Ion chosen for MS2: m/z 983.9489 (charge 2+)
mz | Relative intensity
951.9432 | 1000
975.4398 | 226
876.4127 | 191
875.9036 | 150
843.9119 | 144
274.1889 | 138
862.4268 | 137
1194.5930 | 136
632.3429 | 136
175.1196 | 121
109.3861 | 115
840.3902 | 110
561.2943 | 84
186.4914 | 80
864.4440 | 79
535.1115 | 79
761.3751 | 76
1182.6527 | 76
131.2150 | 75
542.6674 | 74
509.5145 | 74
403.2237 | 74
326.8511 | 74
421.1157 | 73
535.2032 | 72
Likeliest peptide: SEAGGQNEGKM[Oxidation]TEAGTEVR
P(correct): 0.99
Formula: C76H127N25O34S
Precursor mass error: +6.8 ppm
Explained intensity: 76%
Protein match: Aldehyde oxidase and xanthine dehydrogenase, a/b hammerhead domain protein (DEACI_0286, A0A8S0WR06)
Position in protein: 853-871
Organism: Acididesulfobacillus acetoxydans
Measured neutral mass: 1965.883 Da
Residues the ladder does not order: S1-E2, G4-E8, G9-M11, G15-T16
What each peak is:
m/z 175.1196: y1+
m/z 274.1889: y2+
m/z 403.2237: y3+
m/z 561.2943: y5+
m/z 632.3429: y6+
m/z 761.3751: y7+
m/z 840.3902: y16++
m/z 843.9119: y17-CH4SO++
m/z 862.4268: y8+
m/z 875.9036: y17++
m/z 876.4127: y17++ isotope
m/z 951.9432: precursor-CH4SO++
m/z 975.4398: precursor-NH3++
m/z 1194.5930: y11+

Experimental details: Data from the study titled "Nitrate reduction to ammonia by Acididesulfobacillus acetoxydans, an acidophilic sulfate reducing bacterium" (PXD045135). The sample derives from Acididesulfobacillus acetoxydans. Sample details: strain: DSM 29876; material: cells; medium: anoxic basal medium with glycerol and yeast extract; time: mid-exponential phase; treatment: sulfate as electron acceptor (20 mM sulfate). Proteins were subjected to digestion with trypsin. The spectra come from Orbitrap Exploris 480, and fragmentation was by HCD.